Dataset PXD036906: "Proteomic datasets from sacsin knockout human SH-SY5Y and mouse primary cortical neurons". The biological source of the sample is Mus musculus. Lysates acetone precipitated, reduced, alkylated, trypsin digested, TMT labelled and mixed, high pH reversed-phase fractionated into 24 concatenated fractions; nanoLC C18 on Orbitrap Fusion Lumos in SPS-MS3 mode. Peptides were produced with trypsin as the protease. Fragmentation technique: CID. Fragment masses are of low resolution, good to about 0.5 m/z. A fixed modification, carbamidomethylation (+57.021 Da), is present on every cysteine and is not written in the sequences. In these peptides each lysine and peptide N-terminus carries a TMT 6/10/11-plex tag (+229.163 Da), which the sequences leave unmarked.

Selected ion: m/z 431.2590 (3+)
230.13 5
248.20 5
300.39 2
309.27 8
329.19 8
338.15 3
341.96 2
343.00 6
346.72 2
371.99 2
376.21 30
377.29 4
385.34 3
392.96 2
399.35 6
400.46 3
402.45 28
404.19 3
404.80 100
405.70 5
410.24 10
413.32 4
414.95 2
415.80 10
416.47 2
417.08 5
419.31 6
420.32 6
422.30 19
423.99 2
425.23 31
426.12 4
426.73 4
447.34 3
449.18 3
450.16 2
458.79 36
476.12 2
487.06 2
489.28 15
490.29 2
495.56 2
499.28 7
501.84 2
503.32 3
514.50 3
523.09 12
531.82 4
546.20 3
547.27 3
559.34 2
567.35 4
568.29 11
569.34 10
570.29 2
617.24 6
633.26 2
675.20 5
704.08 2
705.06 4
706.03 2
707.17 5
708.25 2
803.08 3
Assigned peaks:
458.79: b(7)++
425.23: prec-H2O+++
376.21: y(1)
402.45: y(5)++ or b(6)++
489.28: y(2) or b(3)
309.27: b(4)++
617.24: b(4)
377.29: y(1) iso1
Sequence: TASQADIK
Certainty: favoured, 75%
Alternative assignments: ETSQQLK (outside chance, 5%)